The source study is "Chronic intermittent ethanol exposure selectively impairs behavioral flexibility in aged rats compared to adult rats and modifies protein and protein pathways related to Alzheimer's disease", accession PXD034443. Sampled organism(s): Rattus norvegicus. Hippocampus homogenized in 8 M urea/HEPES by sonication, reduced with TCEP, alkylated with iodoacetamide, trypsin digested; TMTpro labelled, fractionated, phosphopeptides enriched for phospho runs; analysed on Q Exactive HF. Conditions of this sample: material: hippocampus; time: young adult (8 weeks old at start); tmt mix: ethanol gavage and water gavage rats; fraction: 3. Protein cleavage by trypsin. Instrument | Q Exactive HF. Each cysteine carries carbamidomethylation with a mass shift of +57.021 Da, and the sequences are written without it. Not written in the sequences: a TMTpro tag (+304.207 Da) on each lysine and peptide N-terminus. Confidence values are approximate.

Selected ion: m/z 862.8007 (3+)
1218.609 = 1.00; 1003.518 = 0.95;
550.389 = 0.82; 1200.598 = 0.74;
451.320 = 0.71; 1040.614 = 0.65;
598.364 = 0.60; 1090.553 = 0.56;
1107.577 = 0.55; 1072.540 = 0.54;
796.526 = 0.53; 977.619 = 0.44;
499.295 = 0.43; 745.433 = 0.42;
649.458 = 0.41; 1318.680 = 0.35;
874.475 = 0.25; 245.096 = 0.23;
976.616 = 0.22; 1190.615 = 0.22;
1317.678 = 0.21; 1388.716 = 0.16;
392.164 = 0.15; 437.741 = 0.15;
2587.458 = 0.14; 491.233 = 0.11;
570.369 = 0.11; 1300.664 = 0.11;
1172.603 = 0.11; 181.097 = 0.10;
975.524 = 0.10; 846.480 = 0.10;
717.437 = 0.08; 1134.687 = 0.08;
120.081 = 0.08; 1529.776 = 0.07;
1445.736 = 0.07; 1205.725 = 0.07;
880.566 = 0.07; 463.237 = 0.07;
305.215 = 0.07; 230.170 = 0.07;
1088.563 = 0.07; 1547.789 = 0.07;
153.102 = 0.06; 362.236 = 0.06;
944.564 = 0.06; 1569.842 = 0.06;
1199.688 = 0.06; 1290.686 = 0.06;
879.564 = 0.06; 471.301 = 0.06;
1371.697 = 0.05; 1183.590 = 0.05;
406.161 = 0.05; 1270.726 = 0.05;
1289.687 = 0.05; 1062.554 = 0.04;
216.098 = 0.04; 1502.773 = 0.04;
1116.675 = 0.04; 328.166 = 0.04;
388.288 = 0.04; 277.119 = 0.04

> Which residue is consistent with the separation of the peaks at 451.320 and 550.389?
Subtraction gives 99.069, which matches the residue mass of valine (V) (99.068).

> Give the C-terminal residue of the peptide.
Lysine, symbol K.

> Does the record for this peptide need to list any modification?
Yes (oxidation on M14).

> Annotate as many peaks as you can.
451.32 (y1+ +K); 550.39 (y2+ +V); 649.46 (y3+ +V); 796.53 (y4+ +F); 1040.61 (y6+ +PM(ox)); 362.24 (b1+ +G); 499.30 (b2+ +H); 598.36 (b3+ +V); 745.43 (b4+ +F); 874.48 (b5+ +E); 437.74 (b5++); 1003.52 (b6+ +E); 1090.55 (b7+ +S); 1218.61 (b8+ +Q); 1317.68 (b9+ +V); 1388.72 (b10+ +A); 1445.74 (b11+ +G); 879.56 (y5-CH4SO+); 976.62 (y6-CH4SO+); 1134.69 (y8-CH4SO+); 1205.73 (y9-CH4SO+); 1072.54 (b7-H2O+); 1200.60 (b8-H2O+); 1371.70 (b10-NH3+); 471.30 (a2+); 570.37 (a3+); 717.44 (a4+); 846.48 (a5+); 975.52 (a6+); 1062.55 (a7+); 1190.62 (a8+); 1289.69 (a9+); 216.10 (int SQ); 245.10 (int PM(ox)); 277.12 (int FE); 392.16 (int PM(ox)F); 406.16 (int FEE); 491.23 (int PM(ox)FV); 120.08 (immonium F); 305.22 (whole tag); 1290.69 (a9+ iso1)

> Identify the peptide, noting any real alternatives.
GHVFEESQVAGTPM(ox)FVVK
How sure: 0.99

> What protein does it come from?
Elongation factor 2 (Eef2, P05197), residues 768 to 785 (shared; other genes: 1).

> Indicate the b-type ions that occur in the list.
b1, b2, b3, b4, b5, b6, b7, b8, b9, b10 and b11.

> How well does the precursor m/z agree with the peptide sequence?
Calculated m/z 862.8009 implies an error of -0.2 ppm.